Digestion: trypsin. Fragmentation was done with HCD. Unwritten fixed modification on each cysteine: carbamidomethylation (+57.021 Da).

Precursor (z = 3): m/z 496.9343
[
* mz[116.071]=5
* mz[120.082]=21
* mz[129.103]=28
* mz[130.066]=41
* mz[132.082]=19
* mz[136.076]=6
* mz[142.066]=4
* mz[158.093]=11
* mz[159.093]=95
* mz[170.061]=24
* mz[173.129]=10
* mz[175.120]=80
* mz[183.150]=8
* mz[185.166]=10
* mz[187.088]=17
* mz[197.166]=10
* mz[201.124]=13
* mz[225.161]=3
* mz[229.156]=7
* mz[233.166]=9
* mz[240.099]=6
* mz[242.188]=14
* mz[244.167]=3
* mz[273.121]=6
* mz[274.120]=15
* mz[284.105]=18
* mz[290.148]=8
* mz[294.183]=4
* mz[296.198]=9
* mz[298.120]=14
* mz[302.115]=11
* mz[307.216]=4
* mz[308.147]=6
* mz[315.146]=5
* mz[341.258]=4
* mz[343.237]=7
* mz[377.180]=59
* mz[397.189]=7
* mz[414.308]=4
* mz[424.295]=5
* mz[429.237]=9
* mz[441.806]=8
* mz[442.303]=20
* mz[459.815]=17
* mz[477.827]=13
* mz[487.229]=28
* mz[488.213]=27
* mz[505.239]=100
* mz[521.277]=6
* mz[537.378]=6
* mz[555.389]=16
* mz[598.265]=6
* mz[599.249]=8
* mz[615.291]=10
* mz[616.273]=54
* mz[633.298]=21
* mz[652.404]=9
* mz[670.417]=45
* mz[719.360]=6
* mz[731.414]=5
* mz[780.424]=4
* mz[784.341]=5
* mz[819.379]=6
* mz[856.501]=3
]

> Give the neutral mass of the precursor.
1487.781 Da, calculated as (m/z − 1.00728) × 3.

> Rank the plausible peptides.
KLTVLDWQQSDR - secure

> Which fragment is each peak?
175.12 is y1, 290.15 is y2, 377.18 is y3, 505.24 is y4, 633.30 is y5, 819.38 is y6, 242.19 is b2, 343.24 is b3, 442.30 is b4, 555.39 is b5, 670.42 is b6, 856.50 is b7, 158.09 is y1-NH3, 273.12 is y2-NH3, 487.23 is y4-H2O, 488.21 is y4-NH3, 615.29 is y5-H2O, 616.27 is y5-NH3, 308.15 is y5-H2O++, 225.16 is b2-NH3, 424.30 is b4-H2O, 537.38 is b5-H2O, 652.40 is b6-H2O, 414.31 is a4, 173.13 is int(TV-CO), 201.12 is int(TV), 274.12 is int(DW-CO), 302.12 is int(DW), 315.15 is int(WQ), 429.24 is int(TVLD), 159.09 is immonium W

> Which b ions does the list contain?
b2, b3, b4, b5, b6 and b7.

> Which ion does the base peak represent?
m/z 505.239, ion y4, the last 4 residues (QSDR), charge 1+.

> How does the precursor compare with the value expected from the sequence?
The error is +5.3 ppm relative to the theoretical m/z of 496.9317.